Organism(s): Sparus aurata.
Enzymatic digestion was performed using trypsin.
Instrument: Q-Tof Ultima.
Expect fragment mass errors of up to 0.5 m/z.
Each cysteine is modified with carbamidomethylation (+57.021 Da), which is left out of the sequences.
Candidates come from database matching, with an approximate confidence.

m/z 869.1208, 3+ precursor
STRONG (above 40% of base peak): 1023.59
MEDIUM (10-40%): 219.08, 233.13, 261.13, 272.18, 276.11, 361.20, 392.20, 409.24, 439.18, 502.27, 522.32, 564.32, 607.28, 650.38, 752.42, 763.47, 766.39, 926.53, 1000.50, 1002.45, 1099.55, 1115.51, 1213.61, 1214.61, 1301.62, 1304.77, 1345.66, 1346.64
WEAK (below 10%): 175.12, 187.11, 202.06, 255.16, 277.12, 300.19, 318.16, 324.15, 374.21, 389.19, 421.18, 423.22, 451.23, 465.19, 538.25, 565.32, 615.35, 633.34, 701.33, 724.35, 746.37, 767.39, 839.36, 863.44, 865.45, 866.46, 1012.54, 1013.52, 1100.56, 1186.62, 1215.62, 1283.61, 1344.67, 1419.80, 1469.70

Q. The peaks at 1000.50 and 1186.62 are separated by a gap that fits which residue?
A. Peak-to-peak difference 186.12; matches tryptophan (W), residue mass 186.08.

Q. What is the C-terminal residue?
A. It is arginine (R).

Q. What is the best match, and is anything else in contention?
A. SVIYDWVHWDPALPYIQIHPR
Posterior probability: 99%

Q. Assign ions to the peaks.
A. y1 175.12, b2 187.11, y2-NH3 255.16, y2 272.18, b3 300.19, y3-NH3 392.20, y3 409.24, y4 522.32, y5-NH3 633.34, y5 650.38, y12-H2O²⁺ 701.33, y6 763.47, b7 863.44, y7 926.53, b8 1000.50, y8 1023.59, b18²⁺ 1099.55, b9 1186.62, b10-H2O 1283.61, b10 1301.62, y11 1304.77, y12 1419.80, b12 1469.70

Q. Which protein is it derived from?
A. 1,4-alpha-glucan branching enzyme (GBE1, A0A671V463), residues 155 to 175.